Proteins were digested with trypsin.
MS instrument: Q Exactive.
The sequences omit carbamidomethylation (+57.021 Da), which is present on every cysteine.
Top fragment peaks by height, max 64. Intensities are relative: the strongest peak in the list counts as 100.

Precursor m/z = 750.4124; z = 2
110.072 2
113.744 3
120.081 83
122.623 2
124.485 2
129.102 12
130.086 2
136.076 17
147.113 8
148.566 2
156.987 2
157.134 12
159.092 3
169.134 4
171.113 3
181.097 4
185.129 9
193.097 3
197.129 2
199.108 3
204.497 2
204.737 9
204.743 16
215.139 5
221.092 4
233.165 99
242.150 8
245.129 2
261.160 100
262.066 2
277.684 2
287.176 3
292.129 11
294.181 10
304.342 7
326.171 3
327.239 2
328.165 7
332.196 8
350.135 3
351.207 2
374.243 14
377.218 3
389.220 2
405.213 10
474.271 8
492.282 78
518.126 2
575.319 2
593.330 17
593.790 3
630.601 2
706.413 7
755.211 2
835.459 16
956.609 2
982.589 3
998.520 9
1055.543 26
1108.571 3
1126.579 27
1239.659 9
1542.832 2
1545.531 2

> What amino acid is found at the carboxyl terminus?
Lysine, K.

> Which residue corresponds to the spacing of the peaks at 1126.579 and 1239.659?
The interval measures 113.080 and matches leucine or isoleucine (L/I), residue mass 113.084.

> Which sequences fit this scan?
LFLAGYELTPTFK (confidence 0.99)

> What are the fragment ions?
  120.081 immonium F
  129.102 y1-H2O
  130.086 y1-NH3
  136.076 immonium Y
  147.113 y1
  157.134 int LA-CO
  171.113 int TP-CO
  181.097 int TP-H2O
  185.129 int LA
  193.097 int GY-CO
  197.129 int LT-H2O
  199.108 int TP
  215.139 int LT
  221.092 int GY
  233.165 a2
  242.150 int LAG
  261.160 b2
  292.129 int AGY
  294.181 y2
  332.196 int FLA
  350.135 int GYE
  374.243 b3
  377.218 y3-H2O
  389.220 int FLAG
  405.213 int LAGY
  474.271 y4-H2O
  492.282 y4
  575.319 y5-H2O
  593.330 y5
  706.413 y6
  835.459 y7
  998.520 y8
  1055.543 y9
  1108.571 y10-H2O
  1126.579 y10
  1239.659 y11

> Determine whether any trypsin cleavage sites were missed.
The peptide contains none.

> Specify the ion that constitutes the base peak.
You are looking at b2 at m/z 261.160, which corresponds to the first 2 residues (LF), charge 1+.

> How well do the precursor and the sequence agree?
With a calculated m/z of 750.4109, the error comes to +2.1 ppm.